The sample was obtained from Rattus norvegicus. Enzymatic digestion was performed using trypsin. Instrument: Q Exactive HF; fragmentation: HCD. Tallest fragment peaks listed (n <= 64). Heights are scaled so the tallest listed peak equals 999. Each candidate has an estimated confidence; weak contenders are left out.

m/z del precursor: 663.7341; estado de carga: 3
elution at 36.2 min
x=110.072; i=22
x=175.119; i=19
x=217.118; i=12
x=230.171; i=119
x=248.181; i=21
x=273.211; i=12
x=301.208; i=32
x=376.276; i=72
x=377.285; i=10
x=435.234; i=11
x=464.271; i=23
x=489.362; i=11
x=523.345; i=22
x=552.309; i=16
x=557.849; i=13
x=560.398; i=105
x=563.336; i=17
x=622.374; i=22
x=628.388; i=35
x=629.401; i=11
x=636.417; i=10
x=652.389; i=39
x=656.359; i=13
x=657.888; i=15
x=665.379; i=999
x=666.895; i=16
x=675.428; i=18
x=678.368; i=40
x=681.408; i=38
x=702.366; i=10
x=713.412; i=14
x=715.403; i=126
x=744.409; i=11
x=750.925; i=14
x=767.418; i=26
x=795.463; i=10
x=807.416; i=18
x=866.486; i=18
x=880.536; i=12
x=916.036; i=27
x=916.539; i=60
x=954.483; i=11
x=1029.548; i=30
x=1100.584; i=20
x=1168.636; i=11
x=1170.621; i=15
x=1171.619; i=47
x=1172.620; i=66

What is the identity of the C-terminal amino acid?
K, lysine.

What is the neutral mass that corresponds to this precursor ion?
1988.180 Da. Working: subtract the proton mass 1.00728 from the m/z, then multiply by 3.

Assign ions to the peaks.
376.276 y_1 +K[TMT6plex]
489.362 y_2 +I
560.398 y_3 +A
675.428 y_4 +N[Deamidated]
681.408 y_8²⁺
795.463 y_10²⁺ +LD
628.388 b_4
557.849 b_6²⁺ +K[TMT6plex]E
622.374 b_7²⁺ +E
657.888 b_8²⁺ +A
715.403 b_9²⁺ +N[Deamidated]
750.925 b_10²⁺ +A
230.171 tag ion

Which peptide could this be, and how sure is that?
[TMT6plex]-GILDK[TMT6plex]EEAN[Deamidated]AIK[TMT6plex]
How sure: confident, 99%

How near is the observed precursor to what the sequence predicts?
Computed m/z 663.7327, giving +2.1 ppm error.

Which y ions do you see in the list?
y1, y2, y3, y4, y8 and y10.

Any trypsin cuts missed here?
Total missed: 1 (after K5).

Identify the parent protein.
Secretogranin-3 (Scg3, P47868), residues 454 to 465.